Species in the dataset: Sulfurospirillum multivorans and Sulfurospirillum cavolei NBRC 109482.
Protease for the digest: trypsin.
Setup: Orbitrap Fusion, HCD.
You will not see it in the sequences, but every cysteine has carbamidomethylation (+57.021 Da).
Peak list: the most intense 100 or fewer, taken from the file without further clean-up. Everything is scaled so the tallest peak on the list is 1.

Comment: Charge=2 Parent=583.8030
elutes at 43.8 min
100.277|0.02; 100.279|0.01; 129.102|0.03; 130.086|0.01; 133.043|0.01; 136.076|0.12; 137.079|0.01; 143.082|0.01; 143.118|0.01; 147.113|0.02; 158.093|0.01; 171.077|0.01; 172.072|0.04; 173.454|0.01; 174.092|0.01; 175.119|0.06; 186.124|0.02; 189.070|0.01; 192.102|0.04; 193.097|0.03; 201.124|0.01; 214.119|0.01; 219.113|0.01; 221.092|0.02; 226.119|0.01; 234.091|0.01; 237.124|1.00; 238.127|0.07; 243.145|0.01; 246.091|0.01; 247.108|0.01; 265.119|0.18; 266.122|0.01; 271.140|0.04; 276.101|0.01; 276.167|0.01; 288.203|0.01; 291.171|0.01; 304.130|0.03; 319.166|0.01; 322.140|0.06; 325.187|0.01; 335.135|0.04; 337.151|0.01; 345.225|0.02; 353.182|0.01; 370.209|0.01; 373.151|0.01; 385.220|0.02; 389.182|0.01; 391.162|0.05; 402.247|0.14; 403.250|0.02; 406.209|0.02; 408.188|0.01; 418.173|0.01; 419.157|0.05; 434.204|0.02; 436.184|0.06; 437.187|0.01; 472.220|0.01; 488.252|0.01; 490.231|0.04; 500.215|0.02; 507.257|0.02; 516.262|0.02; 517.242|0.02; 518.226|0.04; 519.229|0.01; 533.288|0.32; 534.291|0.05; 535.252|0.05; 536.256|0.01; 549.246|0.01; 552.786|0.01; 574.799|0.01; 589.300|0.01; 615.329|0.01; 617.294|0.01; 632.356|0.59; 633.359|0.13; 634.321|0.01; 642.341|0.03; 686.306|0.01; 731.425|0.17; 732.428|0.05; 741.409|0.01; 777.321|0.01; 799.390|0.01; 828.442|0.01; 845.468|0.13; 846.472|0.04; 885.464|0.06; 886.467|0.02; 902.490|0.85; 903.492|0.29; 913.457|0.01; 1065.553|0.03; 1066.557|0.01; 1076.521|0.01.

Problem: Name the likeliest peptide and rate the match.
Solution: TYGNVVMGGLR, probability 0.99

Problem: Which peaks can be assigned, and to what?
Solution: y1 = 175.119, y2 = 288.203, y3 = 345.225, y4 = 402.247, y5 = 533.288, y6 = 632.356, y7 = 731.425, y8 = 845.468, y9 = 902.490, y10 = 1065.553, b2 = 265.119, b3 = 322.140, b4 = 436.184, b5 = 535.252, b6 = 634.321, y1-NH3 = 158.093, y4-NH3 = 385.220, y5-NH3 = 516.262, y6-NH3 = 615.329, y8-NH3 = 828.442, y9-NH3 = 885.464, b2-H2O = 247.108, b3-H2O = 304.130, b4-H2O = 418.173, b4-NH3 = 419.157, b5-H2O = 517.242, b5-NH3 = 518.226, b6-NH3 = 617.294, a2 = 237.124, a4 = 408.188, a5 = 507.257, parent-H2O++ = 574.799, GN internal = 172.072, NV-CO internal = 186.124, MG internal = 189.070, YG-CO internal = 193.097, NV internal = 214.119, YG internal = 221.092, MGG internal = 246.091, GNV internal = 271.140, YGN internal = 335.135, GNVV internal = 370.209, YGNV internal = 434.204, imm. Y = 136.076, imm. Y isotope = 137.079, a2 isotope = 238.127, b2 isotope = 266.122, y4 isotope = 403.250, b4 isotope = 437.187, b5-NH3 isotope = 519.229, y5 isotope = 534.291, b5 isotope = 536.256, y6 isotope = 633.359, y7 isotope = 732.428, y8 isotope = 846.472, y9-NH3 isotope = 886.467, y9 isotope = 903.492, y10 isotope = 1066.557